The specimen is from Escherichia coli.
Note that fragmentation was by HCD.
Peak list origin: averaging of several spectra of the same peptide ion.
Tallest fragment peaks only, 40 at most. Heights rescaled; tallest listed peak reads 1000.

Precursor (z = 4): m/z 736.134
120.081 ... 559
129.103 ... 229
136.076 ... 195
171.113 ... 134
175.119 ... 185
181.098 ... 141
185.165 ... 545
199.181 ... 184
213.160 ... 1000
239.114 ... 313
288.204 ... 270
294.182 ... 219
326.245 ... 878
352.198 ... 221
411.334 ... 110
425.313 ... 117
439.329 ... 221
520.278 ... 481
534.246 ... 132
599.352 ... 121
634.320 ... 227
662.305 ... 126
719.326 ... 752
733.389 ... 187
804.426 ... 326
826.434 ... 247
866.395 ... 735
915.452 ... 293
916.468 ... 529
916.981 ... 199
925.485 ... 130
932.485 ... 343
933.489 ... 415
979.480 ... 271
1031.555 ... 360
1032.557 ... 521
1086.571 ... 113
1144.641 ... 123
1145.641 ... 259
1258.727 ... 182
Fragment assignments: 175.12 y1+ +R, 534.25 y4+ +NNM, 662.31 y5+ +Q, 719.33 y6+ +G, 866.40 y7+ +F, 979.48 y8+ +L, 826.43 b14++, 925.49 b16++ +PT, 120.08 immonium F, 136.08 immonium Y
Assignment: KLLEGELKDGYYLEPTILFGQNNMR (very likely, 90%)
Formula: C133H209N33O40S | Intensity explained: 26% | Cleavages seen: 8 of 24 | Protein match: Aldehyde dehydrogenase B (aldB, P37685) | Species: Escherichia coli | Order taken from the database: K1-E14, P15-T16, N22-M24